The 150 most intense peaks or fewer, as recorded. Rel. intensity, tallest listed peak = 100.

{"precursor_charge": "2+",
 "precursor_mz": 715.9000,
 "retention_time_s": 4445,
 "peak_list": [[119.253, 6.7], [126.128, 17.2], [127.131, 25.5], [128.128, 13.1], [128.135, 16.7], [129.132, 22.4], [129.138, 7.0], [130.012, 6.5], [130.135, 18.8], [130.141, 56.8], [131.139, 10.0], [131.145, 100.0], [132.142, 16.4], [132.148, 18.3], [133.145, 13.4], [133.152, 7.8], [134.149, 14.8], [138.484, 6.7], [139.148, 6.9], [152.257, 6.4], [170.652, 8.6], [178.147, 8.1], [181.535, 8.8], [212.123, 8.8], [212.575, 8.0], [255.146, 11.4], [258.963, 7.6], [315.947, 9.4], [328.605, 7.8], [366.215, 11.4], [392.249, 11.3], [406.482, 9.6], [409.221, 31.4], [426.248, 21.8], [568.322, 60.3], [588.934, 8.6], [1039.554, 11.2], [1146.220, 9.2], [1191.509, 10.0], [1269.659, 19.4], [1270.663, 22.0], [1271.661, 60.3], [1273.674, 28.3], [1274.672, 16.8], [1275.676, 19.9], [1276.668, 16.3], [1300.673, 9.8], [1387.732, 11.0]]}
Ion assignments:
| m/z | ion |
|---|---|
| 426.248 | y4 |
| 568.322 | y6 |
| 1039.554 | y11 |
| 392.249 | b1 |
| 255.146 | y2-NH3 |
| 409.221 | y4-NH3 |
| 126.128 | tag reporter |
| 127.131 | tag reporter |
| 128.128 | tag reporter |
| 128.135 | tag reporter |
| 129.132 | tag reporter |
| 129.138 | tag reporter |
| 130.135 | tag reporter |
| 130.141 | tag reporter |
| 131.139 | tag reporter |
| 131.145 | tag reporter |
| 132.142 | tag reporter |
| 132.148 | tag reporter |
| 133.145 | tag reporter |
| 133.152 | tag reporter |
| 134.149 | tag reporter |
Possible sequences:
#1 (tmtpro)-SLVGSDAAPGPR | 90%
Bonds covered: 3 of 11 | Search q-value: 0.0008 | From protein: Complement C1q tumor necrosis factor-related protein 4 (C1qtnf4, Q8R066) | Organism: Mus musculus | Order taken from the database: L2-D6, P9-R12

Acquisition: This one is from Mus musculus. Conditions of this sample: strain: Ts65Dn x B6C3F1 offspring; material: cerebral cortex synaptic fraction; extract: Triton-insoluble synaptic fraction. Digestion enzyme: trypsin. MS instrument: Orbitrap Fusion.